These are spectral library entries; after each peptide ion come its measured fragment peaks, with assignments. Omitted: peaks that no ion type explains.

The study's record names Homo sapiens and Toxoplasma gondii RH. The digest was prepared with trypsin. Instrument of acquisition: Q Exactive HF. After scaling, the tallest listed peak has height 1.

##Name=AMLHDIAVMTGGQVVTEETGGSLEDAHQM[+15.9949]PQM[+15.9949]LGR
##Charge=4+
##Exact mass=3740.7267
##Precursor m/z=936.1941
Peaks
1325.626;0.79 = b13|1200.560;0.23 = y10
1197.562;0.18 = b12|1159.526;0.31 = y21++
1136.564;0.14 = y10-CH4SO|1127.528;0.39 = y21-CH4SO++
1109.993;0.73 = y20++|1083.527;0.41 = b10
1077.990;0.66 = y20-CH4SO++|1065.512;0.39 = b10-H2O
1059.467;0.10 = y19++|997.459;0.13 = y28+++
982.491;0.58 = b9|930.425;0.32 = y17++
918.436;0.18 = y34++++|898.428;0.31 = y17-CH4SO++
879.897;0.28 = y16++|864.419;0.19 = y7
851.442;1.00 = b8|847.897;0.31 = y16-CH4SO++
779.356;0.07 = y13++|752.378;0.46 = b7
717.375;0.31 = y6|681.336;0.25 = b6
663.322;0.11 = b13++|653.372;0.23 = y6-CH4SO
620.315;0.18 = y5|568.259;0.15 = b5
Probability correct: 99%

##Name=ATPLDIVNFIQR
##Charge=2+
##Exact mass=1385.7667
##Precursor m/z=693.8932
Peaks
1214.692;0.32 = y10|1117.638;0.34 = y9
1004.554;1.00 = y8|889.527;0.33 = y7
776.444;0.39 = y6|677.375;0.27 = y5
660.347;0.08 = y5-NH3|607.846;0.01 = y10++
563.330;0.02 = y4|439.252;0.03 = internal PLDI
326.172;0.11 = internal PLD|211.144;0.02 = internal PL
183.149;0.04 = internal PL-CO|175.119;0.04 = y1
120.081;0.03 = immonium F
Probability correct: 98%

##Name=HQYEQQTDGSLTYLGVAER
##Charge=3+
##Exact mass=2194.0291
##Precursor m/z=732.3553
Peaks
1174.479;0.27 = b10|1165.617;0.33 = y11
1156.465;0.45 = b10-H2O|1087.454;0.20 = b9
1030.430;0.16 = b8|915.403;0.13 = b7
908.487;1.00 = y8|897.390;0.06 = b7-H2O
875.434;0.15 = y16-NH3++|814.346;0.32 = b6
807.439;0.64 = y7|790.398;0.05 = y7-NH3
686.286;0.26 = b5|668.272;0.04 = b5-H2O
644.374;0.51 = y6|558.230;0.15 = b4
531.290;0.59 = y5|474.272;0.05 = y4
429.191;0.06 = b3|375.200;0.05 = y3
266.124;0.04 = b2|228.135;0.03 = internal GVA
175.119;0.07 = y1|136.076;0.05 = immonium Y
Probability correct: 99%